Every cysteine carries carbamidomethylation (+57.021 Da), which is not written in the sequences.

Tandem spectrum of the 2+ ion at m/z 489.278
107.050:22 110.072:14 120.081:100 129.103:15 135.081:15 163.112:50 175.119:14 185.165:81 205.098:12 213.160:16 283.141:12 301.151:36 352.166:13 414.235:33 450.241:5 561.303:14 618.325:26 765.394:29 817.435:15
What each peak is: {"301.15": "y3 +N[Ammonia-loss]GK", "414.24": "y4 +L", "561.30": "y5 +F", "618.33": "y6 +G", "765.39": "y7 +F", "213.16": "b2 +LV", "129.10": "y1-H2O", "283.14": "y3-H2O", "185.17": "a2", "205.10": "int(FG)", "352.17": "int(FGF)", "120.08": "immonium F"}
Proposed peptides:
#1 LVFGFLN[Ammonia-loss]GK, 0.75
Measured neutral mass: 976.541 Da

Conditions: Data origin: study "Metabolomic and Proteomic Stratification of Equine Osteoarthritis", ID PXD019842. The sample comes from Equus caballus. Conditions of this sample: material: synovial fluid; extract: native (no depletion). The protease used was trypsin. Acquired on Q Exactive.